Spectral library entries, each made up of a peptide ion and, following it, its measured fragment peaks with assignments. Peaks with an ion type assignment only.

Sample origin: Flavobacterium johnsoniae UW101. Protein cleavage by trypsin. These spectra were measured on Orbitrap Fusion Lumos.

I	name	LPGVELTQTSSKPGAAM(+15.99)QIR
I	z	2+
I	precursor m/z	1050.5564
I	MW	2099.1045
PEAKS
1733.864[8.2] "y16"
1669.873[13.3] "y16-CH4SO"
1604.820[10.1] "y15"
1540.835[25.4] "y15-CH4SO"
1491.753[25.9] "y14"
1427.756[45.9] "y14-CH4SO"
1390.703[15.2] "y13"
1326.714[36.8] "y13-CH4SO"
1262.648[21.0] "y12"
1244.642[6.8] "y12-H2O"
1241.665[13.6] "b12"
1198.649[58.6] "y12-CH4SO"
1161.601[25.2] "y11"
1097.602[36.0] "y11-CH4SO"
1074.568[16.2] "y10"
1042.051[15.7] "precursor-NH3(2+)"
1041.549[11.2] "precursor-H2O(2+)"
1018.560[63.3] "precursor-CH4SO(2+)"
1010.568[30.4] "y10-CH4SO"
1008.534[6.0] "b10-H2O"
994.015[24.5] "y19(2+)"
987.541[14.6] "y9"
962.016[26.3] "y19-CH4SO(2+)"
945.482[8.8] "y18(2+)"
939.514[6.7] "b9"
923.536[9.4] "y9-CH4SO"
913.491[6.8] "y18-CH4SO(2+)"
867.441[7.0] "y16(2+)"
859.444[71.0] "y8"
838.462[12.4] "b8"
795.445[100.0] "y8-CH4SO"
725.381[8.3] "b15-NH3(2+)"
698.393[6.3] "y7-CH4SO"
692.395[10.5] "b7-H2O"
634.331[6.9] "y5"
609.357[7.0] "b6"
597.322[8.6] "int(PGVELT)"
581.367[11.7] "a6"
496.276[44.9] "b5"
468.281[13.6] "a5"
383.192[39.8] "int(PGVE)"
367.233[8.3] "b4"
339.238[20.2] "a4"
286.139[6.5] "int(GVE)"
268.165[10.5] "b3"
254.149[27.6] "int(PGV)"
183.149[13.5] "a2"
175.118[10.3] "y1"
Estimated probability: 0.99